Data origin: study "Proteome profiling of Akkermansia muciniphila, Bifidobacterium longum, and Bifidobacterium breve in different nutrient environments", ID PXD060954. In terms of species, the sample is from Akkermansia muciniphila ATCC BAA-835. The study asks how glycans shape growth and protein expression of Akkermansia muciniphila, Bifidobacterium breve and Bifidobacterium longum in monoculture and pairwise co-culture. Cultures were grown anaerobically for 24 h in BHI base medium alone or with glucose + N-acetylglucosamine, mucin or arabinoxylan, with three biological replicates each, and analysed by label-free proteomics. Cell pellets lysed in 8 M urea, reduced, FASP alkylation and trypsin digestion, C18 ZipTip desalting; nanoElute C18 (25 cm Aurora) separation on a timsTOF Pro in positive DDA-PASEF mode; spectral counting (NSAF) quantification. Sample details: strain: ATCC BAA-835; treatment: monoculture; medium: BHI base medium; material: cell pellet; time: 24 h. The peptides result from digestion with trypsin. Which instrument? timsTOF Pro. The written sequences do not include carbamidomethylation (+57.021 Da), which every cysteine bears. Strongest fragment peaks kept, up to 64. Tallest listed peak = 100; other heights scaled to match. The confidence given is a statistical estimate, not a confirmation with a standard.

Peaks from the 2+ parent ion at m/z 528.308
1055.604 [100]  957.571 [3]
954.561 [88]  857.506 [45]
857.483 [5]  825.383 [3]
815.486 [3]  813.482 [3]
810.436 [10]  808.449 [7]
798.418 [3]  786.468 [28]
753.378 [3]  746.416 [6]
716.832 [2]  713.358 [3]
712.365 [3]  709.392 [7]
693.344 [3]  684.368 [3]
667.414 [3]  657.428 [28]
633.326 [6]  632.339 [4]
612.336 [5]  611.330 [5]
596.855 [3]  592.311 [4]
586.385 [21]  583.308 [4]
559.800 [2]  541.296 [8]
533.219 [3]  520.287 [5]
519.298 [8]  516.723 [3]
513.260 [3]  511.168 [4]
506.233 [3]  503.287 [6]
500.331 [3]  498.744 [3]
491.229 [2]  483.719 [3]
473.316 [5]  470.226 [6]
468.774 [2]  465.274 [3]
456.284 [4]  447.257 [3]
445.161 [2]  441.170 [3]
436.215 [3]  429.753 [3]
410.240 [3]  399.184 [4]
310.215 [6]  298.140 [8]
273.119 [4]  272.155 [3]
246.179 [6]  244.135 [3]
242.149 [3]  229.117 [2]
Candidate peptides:
#1 TPAEALQVVK - confident
Theoretical neutral mass: 1054.6023 Da
Intensity explained: 69%
Backbone bonds with an ion: 7 of 9
Protein match: Thioredoxin domain (Amuc_0147, B2ULU7)
Position in protein: 231-240
Organism: Akkermansia muciniphila
Measured neutral mass: 1054.601 Da
Peaks accounted for: 242.149 = a3, 246.179 = y2, 298.140 = PAE internal, 399.184 = b4, 456.284 = y4-NH3, 468.774 = y9-H2O++, 470.226 = b5, 473.316 = y4, 519.298 = parent-H2O++, 583.308 = b6, 586.385 = y5, 657.428 = y6, 693.344 = b7-H2O, 786.468 = y7, 810.436 = b8, 857.506 = y8, 954.561 = y9, 1055.604 = parent